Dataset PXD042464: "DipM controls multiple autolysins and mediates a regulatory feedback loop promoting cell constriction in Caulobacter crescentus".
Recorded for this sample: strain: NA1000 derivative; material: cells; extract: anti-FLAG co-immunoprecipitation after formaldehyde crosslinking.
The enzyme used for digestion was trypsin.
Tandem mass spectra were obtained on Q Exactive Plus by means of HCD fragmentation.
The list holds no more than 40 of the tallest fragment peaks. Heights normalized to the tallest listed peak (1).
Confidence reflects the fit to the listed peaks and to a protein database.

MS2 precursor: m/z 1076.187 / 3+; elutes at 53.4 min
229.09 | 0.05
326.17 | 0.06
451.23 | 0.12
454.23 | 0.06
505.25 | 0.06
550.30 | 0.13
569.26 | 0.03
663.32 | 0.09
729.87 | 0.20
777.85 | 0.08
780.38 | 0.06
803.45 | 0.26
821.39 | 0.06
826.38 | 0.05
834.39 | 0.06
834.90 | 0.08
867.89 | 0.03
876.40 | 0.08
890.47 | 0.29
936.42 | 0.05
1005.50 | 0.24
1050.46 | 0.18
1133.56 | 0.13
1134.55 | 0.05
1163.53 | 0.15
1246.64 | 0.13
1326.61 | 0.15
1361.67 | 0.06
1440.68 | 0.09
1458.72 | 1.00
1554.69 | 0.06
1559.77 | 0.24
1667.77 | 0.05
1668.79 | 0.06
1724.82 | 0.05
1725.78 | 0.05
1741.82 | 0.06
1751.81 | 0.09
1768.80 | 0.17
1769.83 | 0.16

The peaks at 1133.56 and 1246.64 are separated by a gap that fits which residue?
The distance between the peaks is 113.08, which fits the residue mass of leucine or isoleucine (L/I), 113.08.

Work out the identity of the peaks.
y3 451.23
y4 550.30
y7 803.45
y8 890.47
y9 1005.50
y10 1133.56
y11 1246.64
y12 1361.67
y13 1458.72
y13^2 729.87
y14 1559.77
y14^2 780.38
b4 505.25
b6 663.32
b8 821.39
b10 1050.46
b11 1163.53
b12 1326.61
b13 1440.68
b14 1554.69
b14^2 777.85
b15 1667.77
b15^2 834.39
b16 1768.80
b16-NH3 1751.81
b16-NH3^2 876.40
internal NN 229.09
internal PDL 326.17
internal PDLQ 454.23
internal PDLQD 569.26
b15^2 iso1 834.90

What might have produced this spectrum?
YRANSASANDLYNNLTPDLQDSPGVVFER
Confidence in the match: 0.99

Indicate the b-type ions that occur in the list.
b4, b6, b8, b10, b11, b12, b13, b14, b15 and b16.

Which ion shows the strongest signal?
m/z 1458.72 is y13: the last 13 residues (PDLQDSPGVVFER), charge 1+.